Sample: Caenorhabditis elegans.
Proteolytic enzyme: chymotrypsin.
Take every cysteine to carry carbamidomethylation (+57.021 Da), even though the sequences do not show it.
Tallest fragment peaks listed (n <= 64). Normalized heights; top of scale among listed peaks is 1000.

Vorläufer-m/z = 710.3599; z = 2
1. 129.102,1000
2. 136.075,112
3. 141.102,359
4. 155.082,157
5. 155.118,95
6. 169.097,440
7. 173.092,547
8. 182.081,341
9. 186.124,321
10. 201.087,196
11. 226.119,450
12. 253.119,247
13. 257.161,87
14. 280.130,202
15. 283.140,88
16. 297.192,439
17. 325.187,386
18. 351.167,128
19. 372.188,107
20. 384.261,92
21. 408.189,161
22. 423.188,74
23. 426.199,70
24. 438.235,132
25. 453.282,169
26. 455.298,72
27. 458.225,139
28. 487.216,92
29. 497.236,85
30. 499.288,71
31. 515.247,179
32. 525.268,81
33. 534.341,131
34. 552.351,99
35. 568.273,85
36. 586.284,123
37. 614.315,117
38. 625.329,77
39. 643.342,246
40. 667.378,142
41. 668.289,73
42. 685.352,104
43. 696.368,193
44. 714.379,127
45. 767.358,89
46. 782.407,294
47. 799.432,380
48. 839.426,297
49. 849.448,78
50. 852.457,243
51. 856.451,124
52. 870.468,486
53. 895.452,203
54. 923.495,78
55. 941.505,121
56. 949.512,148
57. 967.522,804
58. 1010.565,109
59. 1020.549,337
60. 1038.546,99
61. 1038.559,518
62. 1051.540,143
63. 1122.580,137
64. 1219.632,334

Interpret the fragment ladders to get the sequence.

The neutral mass calculated from the precursor m/z 710.3599 and charge 2+ is 1418.705 Da.

y series, read from the C-terminus, beginning at water plus a proton (19.018):
y1 182.081: +163.063 = Y
y2 253.119: +71.038 = A
y4 438.235: +185.116 = a gap that may be G + K (this step gives no order)
y6 668.289: +230.054 = maybe D + D
y7 767.358: +99.069 = V
y8 895.452: +128.094 = K
y 1051.540: +156.088 = a gap that may be R, or G + V (this step gives no order)
y 1122.580: +71.040 = A
y 1219.632: +97.052 = P
From the last y ion to the intact peptide (MH+): 200.08 = a gap that may be A + E (this step gives no order)

The b-ion series, read from the N-terminus, with a start of 1.007 (one proton):
b2 201.087: +200.080 = a gap that may be A + E (this step gives no order)
b 426.199: +225.112 = a gap that may be P + Q (this step gives no order)
b 525.268: +99.069 = V

Joining the ladders at b 426.199 and y 1051.540: 57.02 = G

Result: <200.080>PAGVKV<230.054><185.116>AY, incomplete where a mass is shown.

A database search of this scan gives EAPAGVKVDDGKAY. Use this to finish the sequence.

EA accounts for the 200.080 gap (calc. 200.080).
DD accounts for the 230.054 gap (calc. 230.054).
GK accounts for the 185.116 gap (calc. 185.116).
The peptide's calculated mass is 1418.704 Da.

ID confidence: 99%
Peak labels: 136.075 [imm(Y)]; 173.092 [a2]; 182.081 [y1]; 201.087 [b2]; 226.119 [int PAG]; 253.119 [y2]; 257.161 [int GKA]; 280.130 [b3-18]; 325.187 [int PAGV]; 351.167 [b4-18]; 372.188 [int DGKA]; 384.261 [int GVKV]; 408.189 [b5-18]; 426.199 [b5]; 438.235 [y4]; 453.282 [int PAGVK]; 458.225 [int KVDD]; 525.268 [b6]; 552.351 [int PAGVKV]; 668.289 [y6]; 767.358 [y7]; 849.448 [b9-18]; 895.452 [y8]; 1051.540 [y10]; 1122.580 [y11]; 1219.632 [y12]